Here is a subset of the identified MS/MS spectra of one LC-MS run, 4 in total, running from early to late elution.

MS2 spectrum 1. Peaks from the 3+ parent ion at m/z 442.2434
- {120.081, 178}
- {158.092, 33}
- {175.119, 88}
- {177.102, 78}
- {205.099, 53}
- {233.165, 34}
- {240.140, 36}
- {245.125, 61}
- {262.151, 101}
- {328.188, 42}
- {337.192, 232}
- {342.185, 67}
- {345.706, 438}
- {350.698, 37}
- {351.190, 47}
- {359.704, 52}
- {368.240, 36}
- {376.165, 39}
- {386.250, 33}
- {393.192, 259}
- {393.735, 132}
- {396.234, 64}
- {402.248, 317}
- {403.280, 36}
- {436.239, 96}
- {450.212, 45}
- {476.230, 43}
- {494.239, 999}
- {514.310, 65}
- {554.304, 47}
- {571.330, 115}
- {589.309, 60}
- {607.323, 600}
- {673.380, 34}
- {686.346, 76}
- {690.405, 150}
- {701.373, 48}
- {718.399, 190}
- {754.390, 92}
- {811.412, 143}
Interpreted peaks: 175.119: y1; 262.151: y2; 393.192: y3; 494.239: y4; 607.323: y5; 754.390: y6; 811.412: y7; 386.250: b3; 514.310: b4; 571.330: b5; 718.399: b6; 359.704: b6++; 158.092: y1-NH3; 245.125: y2-NH3; 376.165: y3-NH3; 476.230: y4-H2O; 589.309: y5-H2O; 368.240: b3-H2O; 554.304: b5-NH3; 701.373: b6-NH3; 350.698: b6-H2O++; 351.190: b6-NH3++; 690.405: a6; 436.239: precursor-H2O+++; 177.102: int GF-CO; 205.099: int GF; 120.081: immonium F
Leading candidate: RKTQGFLTMSR
Confidence in the match: 99%

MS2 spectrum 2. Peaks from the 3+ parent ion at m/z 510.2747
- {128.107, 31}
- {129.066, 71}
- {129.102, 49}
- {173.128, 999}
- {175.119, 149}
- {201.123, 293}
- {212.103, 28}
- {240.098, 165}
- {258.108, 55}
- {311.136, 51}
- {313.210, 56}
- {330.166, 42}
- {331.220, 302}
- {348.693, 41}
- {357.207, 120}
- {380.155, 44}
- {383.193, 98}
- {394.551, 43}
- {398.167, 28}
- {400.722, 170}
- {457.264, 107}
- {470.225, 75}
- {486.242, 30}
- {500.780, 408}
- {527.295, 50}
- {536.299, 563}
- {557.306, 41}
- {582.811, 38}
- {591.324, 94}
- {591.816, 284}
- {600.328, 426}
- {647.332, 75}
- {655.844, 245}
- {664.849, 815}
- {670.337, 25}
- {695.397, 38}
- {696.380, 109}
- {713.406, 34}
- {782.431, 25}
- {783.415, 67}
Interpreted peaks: 175.119: y1; 331.220: y2; 713.406: y6; 357.207: y6++; 400.722: y7++; 457.264: y8++; 500.780: y9++; 536.299: y10++; 600.328: y11++; 664.849: y12++; 201.123: b2; 330.166: b3; 313.210: y2-H2O; 486.242: y4-NH3; 695.397: y6-H2O; 696.380: y6-NH3; 348.693: y6-NH3++; 782.431: y7-H2O; 783.415: y7-NH3; 527.295: y10-H2O++; 591.324: y11-H2O++; 591.816: y11-NH3++; 655.844: y12-H2O++; 173.128: a2; 240.098: int EQ-H2O; 258.108: int EQ; 383.193: int PLGD
Leading candidate: SLEQASLSPLGDRR
Confidence in the match: 99%

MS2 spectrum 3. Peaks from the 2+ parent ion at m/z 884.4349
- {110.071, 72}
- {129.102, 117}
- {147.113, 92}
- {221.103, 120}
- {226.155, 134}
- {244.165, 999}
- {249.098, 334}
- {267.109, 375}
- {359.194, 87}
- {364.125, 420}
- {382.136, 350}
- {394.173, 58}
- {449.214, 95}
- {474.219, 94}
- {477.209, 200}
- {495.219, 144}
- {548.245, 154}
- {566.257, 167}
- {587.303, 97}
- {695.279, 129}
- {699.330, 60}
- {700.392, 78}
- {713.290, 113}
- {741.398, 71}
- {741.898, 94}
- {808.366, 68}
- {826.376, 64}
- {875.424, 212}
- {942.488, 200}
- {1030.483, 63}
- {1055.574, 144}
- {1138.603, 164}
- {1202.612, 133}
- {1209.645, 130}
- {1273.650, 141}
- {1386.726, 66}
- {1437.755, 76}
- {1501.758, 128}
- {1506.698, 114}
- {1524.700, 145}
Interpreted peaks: 147.113: y1; 244.165: y2; 359.194: y3; 474.219: y4; 587.303: y5; 700.392: y6; 942.488: y8; 1055.574: y9; 1202.612: y10; 1273.650: y11; 1386.726: y12; 1501.758: y13; 267.109: b2; 382.136: b3; 495.219: b4; 566.257: b5; 713.290: b6; 826.376: b7; 1524.700: b13; 129.102: y1-H2O; 226.155: y2-H2O; 1138.603: y10-CH4SO; 1209.645: y11-CH4SO; 1437.755: y13-CH4SO; 249.098: b2-H2O; 364.125: b3-H2O; 477.209: b4-H2O; 548.245: b5-H2O; 695.279: b6-H2O; 808.366: b7-H2O; 1506.698: b13-H2O; 875.424: precursor-H2O++; 110.071: immonium H
Leading candidate: EHDLAM(+15.99)INQLLDDPK
Confidence in the match: 99%

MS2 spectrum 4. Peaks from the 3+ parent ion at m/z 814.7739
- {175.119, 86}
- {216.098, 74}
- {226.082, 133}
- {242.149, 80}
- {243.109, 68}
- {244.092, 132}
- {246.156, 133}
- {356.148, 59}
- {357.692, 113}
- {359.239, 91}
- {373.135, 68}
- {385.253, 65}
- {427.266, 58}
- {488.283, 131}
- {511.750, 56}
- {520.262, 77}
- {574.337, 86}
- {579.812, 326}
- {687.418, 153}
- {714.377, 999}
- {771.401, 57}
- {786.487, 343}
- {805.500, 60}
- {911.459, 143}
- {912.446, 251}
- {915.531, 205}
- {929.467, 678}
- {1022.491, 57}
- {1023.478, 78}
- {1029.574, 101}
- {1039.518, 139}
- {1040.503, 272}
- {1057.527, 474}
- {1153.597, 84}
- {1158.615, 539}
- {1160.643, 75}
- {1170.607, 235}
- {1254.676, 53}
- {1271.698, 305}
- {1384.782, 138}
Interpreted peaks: 175.119: y1; 246.156: y2; 359.239: y3; 488.283: y4; 714.377: y6; 357.692: y6++; 929.467: y8; 1057.527: y9; 1170.607: y10; 427.266: b4; 574.337: b5; 687.418: b6; 786.487: b7; 915.531: b8; 1029.574: b9; 1158.615: b10; 579.812: b10++; 1271.698: b11; 1384.782: b12; 911.459: y8-H2O; 912.446: y8-NH3; 1039.518: y9-H2O; 1040.503: y9-NH3; 520.262: y9-H2O++; 1254.676: b11-NH3; 216.098: int NT; 226.082: int EN-H2O; 242.149: int IQ; 243.109: int QN; 244.092: int EN; 356.148: int PEE; 373.135: int ENE
Leading candidate: KGIQFLVENELLQNTPEEIAR isolated at M+1
Confidence in the match: 90%

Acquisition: Material from Homo sapiens was analysed. Digestion of the proteins employed trypsin. Peptide fragmentation: HCD.